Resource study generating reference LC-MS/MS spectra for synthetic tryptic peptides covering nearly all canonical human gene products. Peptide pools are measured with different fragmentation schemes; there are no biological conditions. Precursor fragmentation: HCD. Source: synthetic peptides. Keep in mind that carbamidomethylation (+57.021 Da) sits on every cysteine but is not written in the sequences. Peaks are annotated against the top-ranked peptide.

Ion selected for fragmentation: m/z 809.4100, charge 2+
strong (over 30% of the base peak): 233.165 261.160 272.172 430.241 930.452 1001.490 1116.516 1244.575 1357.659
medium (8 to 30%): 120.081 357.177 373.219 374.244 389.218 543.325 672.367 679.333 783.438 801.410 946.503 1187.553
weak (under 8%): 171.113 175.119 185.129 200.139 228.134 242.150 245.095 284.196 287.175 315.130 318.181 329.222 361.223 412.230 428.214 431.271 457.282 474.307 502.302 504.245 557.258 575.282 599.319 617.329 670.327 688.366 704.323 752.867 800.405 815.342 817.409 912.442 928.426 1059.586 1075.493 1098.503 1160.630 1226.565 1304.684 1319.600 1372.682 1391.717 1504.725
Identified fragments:
imm(F)	120.081
int. LG	171.113
y1	175.119
a2	233.165
int. LGA	242.150
b2	261.160
y2	272.172
int. GADA	315.130
int. FLG	318.181
int. LGAD	357.177
y3	373.219
b3	374.244
int. FLGA	389.218
y4-H2O	412.230
y4	430.241
a5	474.307
b5	502.302
y5	543.325
b6-H2O	599.319
b6	617.329
y13-H2O^2	670.327
y6	672.367
y13^2	679.333
b7	688.366
y14^2	752.867
prec-H2O^2	800.405
y7	801.410
b8	817.409
y8-H2O	912.442
y8	930.452
y9	1001.490
b10	1075.493
y10-H2O	1098.503
y10	1116.516
y11	1187.553
y12-H2O	1226.565
y12	1244.575
y13	1357.659
y14	1504.725
Sequence: IFLGADAEEEIGTPR, 99%
Chemical formula: C71H112N18O25; Calculated mass: 1616.8046 Da; Matched intensity: 86%; Backbone bonds with an ion: 14 of 14; Observed mass: 1616.805 Da